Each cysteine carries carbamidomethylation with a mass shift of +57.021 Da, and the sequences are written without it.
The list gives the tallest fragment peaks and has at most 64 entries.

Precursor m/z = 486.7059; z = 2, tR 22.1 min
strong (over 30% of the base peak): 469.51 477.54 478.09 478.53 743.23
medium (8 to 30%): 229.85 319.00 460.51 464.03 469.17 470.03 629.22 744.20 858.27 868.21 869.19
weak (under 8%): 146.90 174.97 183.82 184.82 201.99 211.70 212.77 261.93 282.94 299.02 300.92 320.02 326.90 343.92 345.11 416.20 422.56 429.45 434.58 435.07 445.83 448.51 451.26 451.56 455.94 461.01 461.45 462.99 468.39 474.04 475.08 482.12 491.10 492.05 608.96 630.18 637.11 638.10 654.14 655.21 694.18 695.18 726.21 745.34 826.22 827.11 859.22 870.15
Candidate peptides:
1. NDNFYGDK 99%
PTMs: none | Formula: C42H57N11O16 | Calculated mass: 971.3985 Da | Error: -1.3 ppm | Share of listed intensity explained: 60% | Bond coverage: 6 of 7 | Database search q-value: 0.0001 | Protein match: ABC transporter substrate-binding protein (HLI17_05565, A0A7Y2W421) | Position in protein: 240-247 | Order not fixed by the main ion series: G6-D7
Fragment matches: 201.99 [a2+], 229.85 [b2+], 319.00 [y3+], 326.90 [b3-NH3+], 343.92 [b3+], 464.03 [y4-H2O+], 474.04 [b4-NH3+], 478.09 [prec-H2O++], 478.53 [prec-NH3++], 482.12 [y4+], 491.10 [b4+], 492.05 [b4+ M+1], 629.22 [y5+], 630.18 [y5+ M+1], 637.11 [b5-NH3+], 638.10 [b5-NH3+ M+1], 654.14 [b5+], 655.21 [b5+ M+1], 694.18 [b6-NH3+], 726.21 [y6-NH3+], 743.23 [y6+], 744.20 [y6+ M+1], 826.22 [b7+], 858.27 [y7+], 859.22 [y7+ M+1]

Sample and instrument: Taxonomy: Rhizobium cf. leguminosarum. Sample conditions: material: whole cell lysate; treatment: sulfoquinovose. Digestion enzyme: trypsin. Instrument: LTQ Orbitrap Elite (fragmentation by CID). The fragment scans are low resolution (about ±0.5 m/z).